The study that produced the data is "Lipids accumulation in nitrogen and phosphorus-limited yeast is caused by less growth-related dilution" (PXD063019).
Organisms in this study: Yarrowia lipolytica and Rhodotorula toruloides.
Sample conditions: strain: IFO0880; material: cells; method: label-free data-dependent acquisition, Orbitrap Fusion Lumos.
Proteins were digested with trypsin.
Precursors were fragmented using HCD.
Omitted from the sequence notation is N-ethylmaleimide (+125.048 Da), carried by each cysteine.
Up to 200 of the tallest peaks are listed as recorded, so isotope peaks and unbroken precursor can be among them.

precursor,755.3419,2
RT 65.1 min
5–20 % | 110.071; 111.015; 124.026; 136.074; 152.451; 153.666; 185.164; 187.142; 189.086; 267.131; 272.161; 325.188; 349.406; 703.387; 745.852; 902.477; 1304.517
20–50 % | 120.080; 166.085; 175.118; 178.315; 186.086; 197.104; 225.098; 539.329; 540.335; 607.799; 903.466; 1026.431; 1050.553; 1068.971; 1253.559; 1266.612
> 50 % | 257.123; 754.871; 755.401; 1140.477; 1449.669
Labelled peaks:
* 166.085 = y1
* 267.131 = y2
* 1026.431 = y9
* 1140.477 = y10
* 1253.559 = y11
* 186.086 = b2
* 257.123 = b3
* 110.071 = Imm-H
* 120.080 = Imm-F
Candidate sequences: {"ANAINFGMHEASTF": "fairly confident"}
Mods: none
Formula: C66H96N18O21S
Theoretical neutral mass: 1508.6718 Da
Precursor error: -1.7 ppm
Backbone bonds with an ion: 6 of 13
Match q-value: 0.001
Cleavage: one end was not made by the enzyme